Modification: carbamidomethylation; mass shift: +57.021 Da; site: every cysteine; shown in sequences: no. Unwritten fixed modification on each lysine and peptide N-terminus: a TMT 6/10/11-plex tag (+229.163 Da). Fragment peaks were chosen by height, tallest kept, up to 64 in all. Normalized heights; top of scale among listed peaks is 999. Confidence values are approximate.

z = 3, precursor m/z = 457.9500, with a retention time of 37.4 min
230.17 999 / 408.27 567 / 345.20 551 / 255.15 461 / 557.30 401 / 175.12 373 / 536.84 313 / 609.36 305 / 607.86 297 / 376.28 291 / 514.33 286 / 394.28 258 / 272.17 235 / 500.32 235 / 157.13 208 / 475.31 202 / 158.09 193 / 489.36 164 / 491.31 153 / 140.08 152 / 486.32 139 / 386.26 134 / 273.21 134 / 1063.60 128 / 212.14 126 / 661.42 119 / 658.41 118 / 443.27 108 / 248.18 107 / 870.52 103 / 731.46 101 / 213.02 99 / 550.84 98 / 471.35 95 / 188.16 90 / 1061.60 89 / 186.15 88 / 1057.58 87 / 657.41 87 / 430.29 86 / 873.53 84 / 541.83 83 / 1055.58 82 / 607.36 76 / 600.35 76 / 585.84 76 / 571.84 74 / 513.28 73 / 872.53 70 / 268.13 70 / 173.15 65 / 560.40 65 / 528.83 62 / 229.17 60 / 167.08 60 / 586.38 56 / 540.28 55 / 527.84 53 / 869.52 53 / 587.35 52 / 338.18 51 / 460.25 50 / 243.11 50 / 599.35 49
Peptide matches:
1. DLKPSTPR	99%
Modifications: only the fixed ones
Chemical formula: C55[13C]8H108N14[15N]2O17
Calculated monoisotopic mass: 1370.8287 Da
Precursor error: -0.4 ppm
Share of listed intensity explained: 47%
Source protein: Nucleophosmin (Npm1, Q61937)
Species: Mus musculus
Measured neutral mass: 1370.828 Da
Ions assigned: {"158.09": "y1-NH3+", "175.12": "y1+", "230.17": "intact tag", "255.15": "y2-NH3+", "272.17": "y2+", "345.20": "b1+", "408.27": "b3++", "430.29": "a2+", "460.25": "y4+", "491.31": "b5-H2O++", "500.32": "b5++", "514.33": "y7++", "540.28": "y5-NH3+", "541.83": "b6-H2O++", "550.84": "b6++", "557.30": "y5+"}

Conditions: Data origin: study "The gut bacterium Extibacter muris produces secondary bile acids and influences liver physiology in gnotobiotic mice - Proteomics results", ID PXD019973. Derived from Mus musculus. Liver lysed in urea/CHAPS buffer, desalted, TMT-10-plex labelled; nano-UPLC (C18, 150 min gradient) on Q Exactive HF; search against mouse UniProt in ProteomeDiscoverer 2.2. Sample conditions: material: liver. Proteins were digested with trypsin. MS instrument: Q Exactive HF.